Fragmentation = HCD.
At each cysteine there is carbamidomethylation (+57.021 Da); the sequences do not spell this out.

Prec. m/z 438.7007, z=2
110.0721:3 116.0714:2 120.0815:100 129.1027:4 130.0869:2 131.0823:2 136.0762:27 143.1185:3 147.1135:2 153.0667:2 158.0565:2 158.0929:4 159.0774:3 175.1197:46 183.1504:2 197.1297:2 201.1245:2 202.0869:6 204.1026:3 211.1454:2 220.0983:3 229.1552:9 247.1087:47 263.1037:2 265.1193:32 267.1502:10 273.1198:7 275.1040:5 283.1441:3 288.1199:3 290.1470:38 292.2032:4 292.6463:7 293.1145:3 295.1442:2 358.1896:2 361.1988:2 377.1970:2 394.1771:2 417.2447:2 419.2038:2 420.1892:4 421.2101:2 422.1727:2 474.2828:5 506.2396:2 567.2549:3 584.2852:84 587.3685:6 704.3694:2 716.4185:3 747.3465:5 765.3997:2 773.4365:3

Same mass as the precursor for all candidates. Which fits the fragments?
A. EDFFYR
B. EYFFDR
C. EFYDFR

B, that is, EYFFDR. Matches (b and y ions) = 2 for A, 6 for B and 2 for C.

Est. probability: 0.90
Peak labels: F immonium (120.08), y4 (584.29), y1 (175.12), y2 (290.15), a2 (265.12), Y immonium (136.08), internal FF-CO (267.15), y2-NH3 (273.12), y4 2+ (292.65), b2-H2O (275.10), y5 (747.35), y1-NH3 (158.09), y3-NH3 (420.19), y4-NH3 (567.25), b2 (293.11), b3-H2O (422.17), internal FD (263.10), internal FF (295.14), y3-H2O (419.20)